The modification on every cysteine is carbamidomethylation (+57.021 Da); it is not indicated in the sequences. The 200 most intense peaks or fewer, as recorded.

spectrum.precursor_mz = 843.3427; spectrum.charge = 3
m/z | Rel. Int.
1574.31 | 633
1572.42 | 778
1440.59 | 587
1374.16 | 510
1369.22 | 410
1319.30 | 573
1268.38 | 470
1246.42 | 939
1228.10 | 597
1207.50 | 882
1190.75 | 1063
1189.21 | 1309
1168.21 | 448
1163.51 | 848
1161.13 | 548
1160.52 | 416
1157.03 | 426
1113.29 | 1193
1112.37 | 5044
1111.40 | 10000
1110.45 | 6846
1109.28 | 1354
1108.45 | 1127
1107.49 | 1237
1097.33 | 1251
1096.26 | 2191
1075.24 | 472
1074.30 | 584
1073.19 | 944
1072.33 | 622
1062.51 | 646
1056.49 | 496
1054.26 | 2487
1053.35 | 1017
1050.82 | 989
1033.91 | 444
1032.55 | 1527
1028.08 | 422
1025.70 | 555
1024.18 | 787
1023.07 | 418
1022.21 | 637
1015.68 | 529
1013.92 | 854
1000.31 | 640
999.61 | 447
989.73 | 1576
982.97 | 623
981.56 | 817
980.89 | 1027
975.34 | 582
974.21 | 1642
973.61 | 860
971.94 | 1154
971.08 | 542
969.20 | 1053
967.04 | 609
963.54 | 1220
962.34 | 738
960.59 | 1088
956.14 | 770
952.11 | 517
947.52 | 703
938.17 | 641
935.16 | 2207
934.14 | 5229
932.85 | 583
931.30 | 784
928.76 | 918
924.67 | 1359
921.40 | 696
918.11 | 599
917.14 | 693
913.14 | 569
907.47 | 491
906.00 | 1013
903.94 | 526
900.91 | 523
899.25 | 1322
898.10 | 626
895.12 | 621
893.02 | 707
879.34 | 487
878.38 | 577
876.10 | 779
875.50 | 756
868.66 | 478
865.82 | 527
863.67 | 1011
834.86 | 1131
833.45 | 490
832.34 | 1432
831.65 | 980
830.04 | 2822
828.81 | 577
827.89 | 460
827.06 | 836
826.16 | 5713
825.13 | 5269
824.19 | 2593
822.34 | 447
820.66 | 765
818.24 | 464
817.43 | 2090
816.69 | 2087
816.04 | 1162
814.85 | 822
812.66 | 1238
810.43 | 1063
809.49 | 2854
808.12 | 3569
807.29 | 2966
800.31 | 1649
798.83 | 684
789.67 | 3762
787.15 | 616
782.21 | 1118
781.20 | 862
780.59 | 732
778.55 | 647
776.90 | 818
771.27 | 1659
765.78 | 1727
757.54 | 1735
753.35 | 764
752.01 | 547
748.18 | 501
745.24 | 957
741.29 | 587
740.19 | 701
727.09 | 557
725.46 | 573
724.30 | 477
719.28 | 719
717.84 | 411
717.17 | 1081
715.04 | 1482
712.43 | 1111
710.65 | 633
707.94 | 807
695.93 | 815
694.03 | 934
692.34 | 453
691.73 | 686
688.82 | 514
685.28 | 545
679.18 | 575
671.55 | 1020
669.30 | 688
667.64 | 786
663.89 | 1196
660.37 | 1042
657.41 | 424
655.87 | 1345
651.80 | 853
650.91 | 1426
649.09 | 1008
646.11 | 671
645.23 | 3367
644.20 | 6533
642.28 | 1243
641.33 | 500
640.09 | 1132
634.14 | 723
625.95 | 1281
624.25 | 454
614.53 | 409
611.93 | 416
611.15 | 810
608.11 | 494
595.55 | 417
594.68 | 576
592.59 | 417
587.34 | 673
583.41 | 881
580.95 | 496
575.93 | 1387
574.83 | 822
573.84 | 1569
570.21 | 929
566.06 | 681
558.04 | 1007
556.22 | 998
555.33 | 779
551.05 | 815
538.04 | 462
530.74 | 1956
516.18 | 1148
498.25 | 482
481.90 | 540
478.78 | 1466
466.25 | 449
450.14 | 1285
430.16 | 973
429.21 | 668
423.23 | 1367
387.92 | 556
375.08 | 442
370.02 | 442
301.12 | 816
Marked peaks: 301.12: y3, 429.21: y5, 516.18: y6, 587.34: y7, 644.20: y8, 717.17: y16^2, 781.20: y18^2, 809.49: y19^2, 989.73: y23^2, 423.23: b3, 934.14: b20-18^2, 1053.35: y25^2 or y13-18, 645.23: y8 iso1
Leading candidate: MYQGAGGDMGGAMDDDGPSAGASGAGPK - 90%
Mods: none
Calculated mass: 2527.0050 Da
Error: +0.5 ppm
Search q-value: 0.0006
Precursor neutral mass: 2527.006 Da
Order not fixed by the main ion series: M1-Q3, G4-A5, G6-M9, G11-A12, M13-A20, G24-A25, G26-K28

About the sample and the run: Enzyme used for proteolysis: trypsin. The technique used to fragment the peptides was CID. MS2 resolution: low (0.5 m/z tolerance).